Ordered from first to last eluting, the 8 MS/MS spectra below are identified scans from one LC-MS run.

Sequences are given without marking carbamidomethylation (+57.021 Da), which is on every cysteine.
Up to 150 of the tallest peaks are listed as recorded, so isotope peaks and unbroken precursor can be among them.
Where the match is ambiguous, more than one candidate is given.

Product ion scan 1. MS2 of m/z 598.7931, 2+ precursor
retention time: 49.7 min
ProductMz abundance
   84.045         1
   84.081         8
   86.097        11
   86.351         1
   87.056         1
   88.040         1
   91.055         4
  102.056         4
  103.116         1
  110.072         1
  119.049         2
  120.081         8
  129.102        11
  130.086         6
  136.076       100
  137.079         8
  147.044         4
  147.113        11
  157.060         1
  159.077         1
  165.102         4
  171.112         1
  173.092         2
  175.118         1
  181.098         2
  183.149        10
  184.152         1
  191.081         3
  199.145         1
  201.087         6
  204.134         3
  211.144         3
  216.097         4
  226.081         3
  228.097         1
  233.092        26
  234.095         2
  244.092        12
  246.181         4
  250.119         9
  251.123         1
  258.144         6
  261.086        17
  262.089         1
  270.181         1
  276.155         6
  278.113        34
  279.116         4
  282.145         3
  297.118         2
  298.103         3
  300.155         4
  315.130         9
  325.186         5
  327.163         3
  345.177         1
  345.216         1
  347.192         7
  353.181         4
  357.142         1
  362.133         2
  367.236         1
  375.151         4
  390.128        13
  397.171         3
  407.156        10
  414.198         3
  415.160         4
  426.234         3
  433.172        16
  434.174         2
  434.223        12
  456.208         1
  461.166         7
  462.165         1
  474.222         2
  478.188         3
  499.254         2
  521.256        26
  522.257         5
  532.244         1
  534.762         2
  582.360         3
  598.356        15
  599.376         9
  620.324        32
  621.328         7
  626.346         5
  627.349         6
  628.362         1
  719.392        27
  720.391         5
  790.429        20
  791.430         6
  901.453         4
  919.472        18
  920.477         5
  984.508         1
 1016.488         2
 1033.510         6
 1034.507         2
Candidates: {"YNEAVVSSAEK": "99%"}
PTMs: none
Precursor mass error: -0.4 ppm
What each peak is:
mz,ion
84.045,imm E-H2O
84.081,imm K-NH3
87.056,imm N
102.056,imm E
129.102,y1-H2O
130.086,y1-NH3
136.076,imm Y
137.079,imm Y isotope
147.113,y1
159.077,internal SA
171.112,internal AV
173.092,internal EA-CO
199.145,internal VV
201.087,internal EA
216.097,internal NE-CO
226.081,internal NE-H2O
244.092,internal NE
250.119,a2
251.123,a2 isotope
258.144,y2-H2O
261.086,b2-NH3
262.089,b2-NH3 isotope
270.181,internal AVV
276.155,y2
278.113,b2
279.116,b2 isotope
282.145,internal EAV-H2O
297.118,internal NEA-H2O
300.155,internal EAV
315.130,internal NEA
345.177,internal VSSA
347.192,y3
375.151,internal SSAE
390.128,b3-NH3
407.156,b3
414.198,internal NEAV
434.223,y4
461.166,b4-NH3
462.165,b4-NH3 isotope
478.188,b4
521.256,y5
522.257,y5 isotope
620.324,y6
621.328,y6 isotope
719.392,y7
720.391,y7 isotope
790.429,y8
791.430,y8 isotope
901.453,y9-H2O
919.472,y9
920.477,y9 isotope
1016.488,y10-NH3
1033.510,y10
1034.507,y10 isotope

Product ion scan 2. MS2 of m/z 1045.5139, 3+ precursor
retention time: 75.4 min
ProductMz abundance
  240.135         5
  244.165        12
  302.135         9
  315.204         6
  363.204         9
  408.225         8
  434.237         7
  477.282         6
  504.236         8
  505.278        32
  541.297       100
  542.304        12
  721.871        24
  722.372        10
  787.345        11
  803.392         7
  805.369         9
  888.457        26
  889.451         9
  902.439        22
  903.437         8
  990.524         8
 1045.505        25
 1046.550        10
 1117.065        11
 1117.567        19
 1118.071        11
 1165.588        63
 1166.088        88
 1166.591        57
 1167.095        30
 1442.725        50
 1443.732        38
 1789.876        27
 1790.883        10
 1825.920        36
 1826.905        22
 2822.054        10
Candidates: {"TAESESVTPPPAAAPSQAPPAAEAEHVPEAPK": "90%"}
PTMs: none
Precursor mass error: -0.2 ppm
What each peak is:
mz,ion
240.135,internal PAA
244.165,y2
302.135,b3
315.204,y3
363.204,internal PPPA
408.225,internal PPAAA
434.237,internal PPPAA
505.278,internal PPPAAA
541.297,y5
542.304,y5 isotope
721.871,y14^2+
722.372,y14^2+ isotope
787.345,b8-H2O
805.369,b8
888.457,y8-H2O
1117.065,y23^2+
1117.567,y23^2+ isotope
1118.071,y23^2+ 2nd isotope
1165.588,y24^2+
1166.088,y24^2+ isotope
1166.591,y24^2+ 2nd isotope
1167.095,y24^2+ 3rd isotope
1442.725,y14
1443.732,y14 isotope
1789.876,b19
1790.883,b19 isotope
1825.920,y18

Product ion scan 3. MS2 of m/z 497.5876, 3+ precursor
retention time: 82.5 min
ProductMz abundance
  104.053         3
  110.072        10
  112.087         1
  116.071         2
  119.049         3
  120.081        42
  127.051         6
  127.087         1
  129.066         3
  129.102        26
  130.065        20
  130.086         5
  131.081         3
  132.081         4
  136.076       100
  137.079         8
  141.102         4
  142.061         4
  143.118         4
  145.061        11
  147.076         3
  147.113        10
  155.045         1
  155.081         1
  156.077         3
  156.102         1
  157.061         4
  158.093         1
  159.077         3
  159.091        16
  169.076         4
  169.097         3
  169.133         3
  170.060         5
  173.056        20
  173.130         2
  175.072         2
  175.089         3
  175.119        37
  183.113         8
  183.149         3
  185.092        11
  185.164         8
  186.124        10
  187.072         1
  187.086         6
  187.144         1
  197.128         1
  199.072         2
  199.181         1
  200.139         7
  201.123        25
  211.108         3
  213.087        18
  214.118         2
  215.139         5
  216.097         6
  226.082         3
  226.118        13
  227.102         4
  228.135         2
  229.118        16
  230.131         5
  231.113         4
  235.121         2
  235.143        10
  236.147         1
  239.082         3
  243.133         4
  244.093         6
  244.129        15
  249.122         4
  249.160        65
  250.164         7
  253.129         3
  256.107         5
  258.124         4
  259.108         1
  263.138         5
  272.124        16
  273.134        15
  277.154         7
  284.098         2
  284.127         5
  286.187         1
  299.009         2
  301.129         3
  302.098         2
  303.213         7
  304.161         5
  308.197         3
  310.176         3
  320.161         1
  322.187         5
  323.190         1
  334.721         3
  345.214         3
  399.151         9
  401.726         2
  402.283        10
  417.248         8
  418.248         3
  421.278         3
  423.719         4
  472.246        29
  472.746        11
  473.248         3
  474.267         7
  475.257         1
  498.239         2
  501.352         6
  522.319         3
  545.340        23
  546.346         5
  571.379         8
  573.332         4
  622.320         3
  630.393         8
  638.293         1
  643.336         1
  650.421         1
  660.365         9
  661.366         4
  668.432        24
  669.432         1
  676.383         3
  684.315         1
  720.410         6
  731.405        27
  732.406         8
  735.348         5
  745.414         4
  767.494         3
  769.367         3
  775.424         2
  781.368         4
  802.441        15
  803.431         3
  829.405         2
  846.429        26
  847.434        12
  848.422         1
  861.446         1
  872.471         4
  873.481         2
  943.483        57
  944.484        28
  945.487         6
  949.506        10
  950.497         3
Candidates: {"DGVYIPDADKLER": "99%"}
PTMs: none
Precursor mass error: -0.2 ppm
What each peak is:
mz,ion
112.087,imm R-NH3
136.076,imm Y
137.079,imm Y isotope
145.061,a2
155.045,b2-H2O
158.093,y1-NH3
173.056,b2
175.119,y1
244.129,a3
272.124,b3
302.098,internal DAD
304.161,y2
320.161,internal GVY
399.151,internal PDAD
417.248,y3
418.248,y3 isotope
423.719,y7^2+
472.246,y8^2+
472.746,y8^2+ isotope
473.248,y8^2+ 2nd isotope
545.340,y4
546.346,y4 isotope
643.336,y5-NH3
660.365,y5
661.366,y5 isotope
731.405,y6
732.406,y6 isotope
829.405,y7-NH3
846.429,y7
847.434,y7 isotope
943.483,y8
944.484,y8 isotope
945.487,y8 2nd isotope

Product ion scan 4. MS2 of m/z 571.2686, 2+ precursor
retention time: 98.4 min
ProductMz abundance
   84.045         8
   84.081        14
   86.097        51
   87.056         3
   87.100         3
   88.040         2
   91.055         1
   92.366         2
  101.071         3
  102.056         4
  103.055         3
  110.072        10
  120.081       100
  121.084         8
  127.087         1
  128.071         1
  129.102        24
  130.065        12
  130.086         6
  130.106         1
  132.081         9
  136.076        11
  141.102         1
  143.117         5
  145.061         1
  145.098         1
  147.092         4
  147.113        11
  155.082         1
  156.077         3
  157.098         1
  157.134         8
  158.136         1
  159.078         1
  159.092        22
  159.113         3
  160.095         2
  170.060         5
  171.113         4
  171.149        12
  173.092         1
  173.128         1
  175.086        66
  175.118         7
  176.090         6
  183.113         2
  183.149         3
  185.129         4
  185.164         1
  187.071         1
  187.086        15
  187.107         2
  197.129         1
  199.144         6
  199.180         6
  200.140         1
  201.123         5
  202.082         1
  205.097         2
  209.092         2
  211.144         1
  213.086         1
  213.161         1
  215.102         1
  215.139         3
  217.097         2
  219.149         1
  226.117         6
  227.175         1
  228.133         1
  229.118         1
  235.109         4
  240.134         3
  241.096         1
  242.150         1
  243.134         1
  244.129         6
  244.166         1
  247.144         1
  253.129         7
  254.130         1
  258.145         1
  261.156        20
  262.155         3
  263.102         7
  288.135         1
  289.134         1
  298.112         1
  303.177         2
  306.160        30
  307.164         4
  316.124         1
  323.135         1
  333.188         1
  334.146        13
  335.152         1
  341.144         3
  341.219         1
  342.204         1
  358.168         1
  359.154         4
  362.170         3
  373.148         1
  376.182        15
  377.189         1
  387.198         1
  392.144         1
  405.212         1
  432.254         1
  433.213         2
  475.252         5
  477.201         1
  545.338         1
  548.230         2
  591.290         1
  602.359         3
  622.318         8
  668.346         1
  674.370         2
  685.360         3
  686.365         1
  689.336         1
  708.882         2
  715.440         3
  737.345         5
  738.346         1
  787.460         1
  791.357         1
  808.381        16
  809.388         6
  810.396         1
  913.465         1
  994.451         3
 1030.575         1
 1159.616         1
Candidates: {"FWADFVDNK": "99%"}
PTMs: none
Precursor mass error: -1.2 ppm
What each peak is:
mz,ion
84.081,imm K-NH3
87.056,imm N
88.040,imm D
120.081,imm F
121.084,imm F isotope
129.102,y1-H2O
130.086,y1-NH3
130.106,y1-H2O isotope
147.113,y1
159.092,imm W
160.095,imm W isotope
244.129,y2-NH3
261.156,y2
306.160,a2
307.164,a2 isotope
358.168,y3-H2O
359.154,y3-NH3
362.170,internal DFV
373.148,internal WAD
376.182,y3
377.189,y3 isotope
475.252,y4
622.318,y5
737.345,y6
738.346,y6 isotope
791.357,y7-NH3
808.381,y7
809.388,y7 isotope
810.396,y7 2nd isotope

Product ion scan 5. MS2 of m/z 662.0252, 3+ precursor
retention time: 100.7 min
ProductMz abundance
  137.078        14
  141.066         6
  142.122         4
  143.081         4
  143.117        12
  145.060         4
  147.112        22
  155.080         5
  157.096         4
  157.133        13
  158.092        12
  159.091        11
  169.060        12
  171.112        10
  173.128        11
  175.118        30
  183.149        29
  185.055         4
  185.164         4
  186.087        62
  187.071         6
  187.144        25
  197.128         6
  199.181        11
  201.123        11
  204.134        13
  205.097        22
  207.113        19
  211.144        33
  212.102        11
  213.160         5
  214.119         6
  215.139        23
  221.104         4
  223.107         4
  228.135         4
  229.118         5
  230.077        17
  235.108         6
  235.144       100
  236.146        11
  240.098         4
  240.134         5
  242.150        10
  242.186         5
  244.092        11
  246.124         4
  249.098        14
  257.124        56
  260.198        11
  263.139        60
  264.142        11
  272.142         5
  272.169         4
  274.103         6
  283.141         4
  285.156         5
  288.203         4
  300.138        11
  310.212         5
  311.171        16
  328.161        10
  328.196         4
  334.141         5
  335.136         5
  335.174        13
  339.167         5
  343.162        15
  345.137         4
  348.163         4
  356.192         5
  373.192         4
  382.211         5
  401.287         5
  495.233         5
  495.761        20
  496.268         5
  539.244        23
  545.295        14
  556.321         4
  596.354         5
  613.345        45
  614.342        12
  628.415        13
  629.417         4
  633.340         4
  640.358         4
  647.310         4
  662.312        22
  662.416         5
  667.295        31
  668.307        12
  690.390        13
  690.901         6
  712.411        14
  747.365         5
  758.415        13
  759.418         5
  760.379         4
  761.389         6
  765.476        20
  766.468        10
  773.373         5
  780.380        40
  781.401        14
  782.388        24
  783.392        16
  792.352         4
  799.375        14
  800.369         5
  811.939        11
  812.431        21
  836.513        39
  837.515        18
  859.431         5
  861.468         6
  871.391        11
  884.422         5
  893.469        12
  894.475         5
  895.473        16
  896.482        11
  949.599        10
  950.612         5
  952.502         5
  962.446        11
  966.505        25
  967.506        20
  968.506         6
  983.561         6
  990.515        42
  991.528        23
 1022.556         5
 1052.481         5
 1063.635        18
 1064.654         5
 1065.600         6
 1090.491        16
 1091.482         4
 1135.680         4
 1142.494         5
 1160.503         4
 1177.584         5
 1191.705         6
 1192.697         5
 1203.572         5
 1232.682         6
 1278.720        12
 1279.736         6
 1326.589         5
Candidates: {"VYVGGETSGANIAHNLLLR": "99%"}
PTMs: none
Precursor mass error: -0.0 ppm
What each peak is:
mz,ion
158.092,y1-NH3
175.118,y1
214.119,internal VGG
235.144,a2
236.146,a2 isotope
244.092,internal GGE
263.139,b2
264.142,b2 isotope
288.203,y2
343.162,internal VGGE
401.287,y3
596.354,y11^2+
628.415,y5
629.417,y5 isotope
690.390,y13^2+
765.476,y6
811.939,y16^2+
836.513,y7
837.515,y7 isotope
861.468,y17^2+
949.599,y8
1063.635,y9
1191.705,y11
1278.720,y12
Likely interfering peptide: ANAVALGNYLMGK (2+, m/z 661.35): y1 147.112, b2 186.087, y2 204.134, b3 257.124, y3 335.174, b4 356.192, y7 782.388, y8 895.473, y9 966.505

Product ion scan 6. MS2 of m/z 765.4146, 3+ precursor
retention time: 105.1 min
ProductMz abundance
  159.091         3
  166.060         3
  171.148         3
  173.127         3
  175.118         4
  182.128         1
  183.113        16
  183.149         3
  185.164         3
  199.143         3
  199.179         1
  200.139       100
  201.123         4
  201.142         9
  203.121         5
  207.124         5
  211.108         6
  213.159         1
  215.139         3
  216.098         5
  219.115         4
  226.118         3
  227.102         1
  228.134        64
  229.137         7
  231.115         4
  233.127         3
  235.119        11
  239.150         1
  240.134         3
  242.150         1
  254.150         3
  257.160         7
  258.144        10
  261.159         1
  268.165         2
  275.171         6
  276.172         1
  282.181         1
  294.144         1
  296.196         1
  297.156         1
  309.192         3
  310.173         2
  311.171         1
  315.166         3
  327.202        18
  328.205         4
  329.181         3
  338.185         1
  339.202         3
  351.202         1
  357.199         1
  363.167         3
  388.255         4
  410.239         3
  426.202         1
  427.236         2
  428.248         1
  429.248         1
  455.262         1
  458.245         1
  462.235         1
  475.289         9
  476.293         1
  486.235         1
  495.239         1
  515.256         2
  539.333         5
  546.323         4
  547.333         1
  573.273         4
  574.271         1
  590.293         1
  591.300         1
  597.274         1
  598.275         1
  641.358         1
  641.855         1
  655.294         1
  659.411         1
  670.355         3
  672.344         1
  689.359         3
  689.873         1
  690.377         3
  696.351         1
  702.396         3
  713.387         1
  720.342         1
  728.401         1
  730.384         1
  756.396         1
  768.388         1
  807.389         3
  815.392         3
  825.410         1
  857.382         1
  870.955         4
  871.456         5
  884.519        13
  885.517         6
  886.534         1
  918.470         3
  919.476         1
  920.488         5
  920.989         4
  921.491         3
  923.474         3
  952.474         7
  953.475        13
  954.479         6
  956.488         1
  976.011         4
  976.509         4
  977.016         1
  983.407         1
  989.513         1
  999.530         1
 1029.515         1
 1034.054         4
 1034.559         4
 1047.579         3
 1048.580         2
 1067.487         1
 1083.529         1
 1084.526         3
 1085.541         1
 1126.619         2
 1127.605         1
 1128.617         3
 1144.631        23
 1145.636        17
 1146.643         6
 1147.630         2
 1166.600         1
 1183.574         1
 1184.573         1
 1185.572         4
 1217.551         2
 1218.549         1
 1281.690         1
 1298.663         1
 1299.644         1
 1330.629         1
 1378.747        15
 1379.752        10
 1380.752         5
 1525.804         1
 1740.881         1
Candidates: {"NIVQVTNFPHPYPQLASLQK": "99%"}
PTMs: none
Precursor mass error: +0.0 ppm
What each peak is:
mz,ion
173.127,internal VT-CO
183.113,internal VT-H2O
185.164,internal IV-CO
200.139,a2
201.123,internal VT
201.142,a2 isotope
207.124,internal PH-CO
211.108,b2-NH3
213.159,internal IV
216.098,internal TN
226.118,internal PQ
228.134,b2
229.137,b2 isotope
235.119,internal PH
242.150,internal QL
257.160,y2-H2O
258.144,y2-NH3
275.171,y2
276.172,y2 isotope
297.156,internal VTN-H2O
309.192,b3-H2O
310.173,b3-NH3
311.171,internal QVT-H2O
315.166,internal VTN
327.202,b3
328.205,b3 isotope
329.181,internal QVT
339.202,internal PQL
363.167,internal TNF
388.255,y3
410.239,internal PQLA
428.248,internal VQVT
455.262,b4
462.235,internal VTNF
475.289,y4
476.293,y4 isotope
486.235,internal PYPQ
546.323,y5
641.358,y11^2+
641.855,y11^2+ isotope
659.411,y6
670.355,internal PYPQLA
689.873,y12^2+
720.342,internal PHPYPQ
870.955,y15^2+
871.456,y15^2+ isotope
884.519,y8
885.517,y8 isotope
920.488,y16^2+
920.989,y16^2+ isotope
921.491,y16^2+ 2nd isotope
976.011,y17-NH3^2+
976.509,y17-NH3^2+ isotope
977.016,y17-NH3^2+ 2nd isotope
1034.054,y18^2+
1034.559,y18^2+ isotope
1047.579,y9
1048.580,y9 isotope
1126.619,y10-H2O
1127.605,y10-NH3
1144.631,y10
1145.636,y10 isotope
1146.643,y10 2nd isotope
1281.690,y11
1378.747,y12
1379.752,y12 isotope
1380.752,y12 2nd isotope
1525.804,y13

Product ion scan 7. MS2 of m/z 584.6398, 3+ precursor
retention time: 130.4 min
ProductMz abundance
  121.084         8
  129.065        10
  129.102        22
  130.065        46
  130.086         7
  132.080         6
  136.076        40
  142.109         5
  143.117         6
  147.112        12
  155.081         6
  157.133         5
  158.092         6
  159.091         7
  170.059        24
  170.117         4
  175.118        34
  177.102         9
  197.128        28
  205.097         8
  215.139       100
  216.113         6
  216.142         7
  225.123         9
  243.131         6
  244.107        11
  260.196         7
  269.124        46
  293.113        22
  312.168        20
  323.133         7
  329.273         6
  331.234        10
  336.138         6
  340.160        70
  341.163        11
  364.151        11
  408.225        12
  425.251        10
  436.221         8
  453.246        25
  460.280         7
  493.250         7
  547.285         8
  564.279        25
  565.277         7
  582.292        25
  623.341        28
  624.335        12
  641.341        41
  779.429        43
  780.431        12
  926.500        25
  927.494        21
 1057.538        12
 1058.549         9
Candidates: {"EIPGNAIMFGVYEALK": "99%"}
PTMs: none
Precursor mass error: +0.7 ppm
What each peak is:
mz,ion
129.102,y1-H2O
130.086,y1-NH3
136.076,imm Y
147.112,y1
155.081,internal PG
177.102,internal FG-CO
205.097,internal FG
215.139,a2
216.142,a2 isotope
225.123,b2-H2O
243.131,b2
260.196,y2
269.124,internal PGN
293.113,internal YE
312.168,y5^2+
331.234,y3
336.138,internal MFG
340.160,internal PGNA
341.163,internal PGNA isotope
364.151,internal YEA
453.246,internal PGNAI
460.280,y4
564.279,b6-H2O
565.277,b6-H2O isotope
582.292,b6
623.341,y5
779.429,y7
780.431,y7 isotope
926.500,y8
1057.538,y9
1058.549,y9 isotope

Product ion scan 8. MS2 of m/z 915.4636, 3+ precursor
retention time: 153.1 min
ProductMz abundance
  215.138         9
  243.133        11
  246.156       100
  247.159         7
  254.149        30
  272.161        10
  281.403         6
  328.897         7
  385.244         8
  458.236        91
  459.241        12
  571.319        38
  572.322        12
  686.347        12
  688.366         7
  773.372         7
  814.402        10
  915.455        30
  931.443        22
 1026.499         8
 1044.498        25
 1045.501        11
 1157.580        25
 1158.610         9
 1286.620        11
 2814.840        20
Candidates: {"ASLLSESQDILSTIEIETQDIPDAR": "90%"}
PTMs: none
Precursor mass error: -2.7 ppm
What each peak is:
mz,ion
215.138,internal TI
243.133,internal IE
246.156,y2
247.159,y2 isotope
254.149,b3-H2O
272.161,b3
385.244,b4
458.236,y4
459.241,y4 isotope
571.319,y5
572.322,y5 isotope
686.347,y6
814.402,y7
931.443,b9
1044.498,y9
1045.501,y9 isotope
1157.580,y10
1286.620,y11

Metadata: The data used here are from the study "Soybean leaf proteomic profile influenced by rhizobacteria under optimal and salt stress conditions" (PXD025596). Species of origin: Glycine max. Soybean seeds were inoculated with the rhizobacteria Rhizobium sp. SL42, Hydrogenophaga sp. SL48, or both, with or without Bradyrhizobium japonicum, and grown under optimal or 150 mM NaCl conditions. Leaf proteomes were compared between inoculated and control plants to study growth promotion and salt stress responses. The sample: material: leaf; setting: growth chamber, vermiculite; time: 28 days after planting. Digestion of the proteins employed trypsin. Acquisition was done on Q Exactive HF.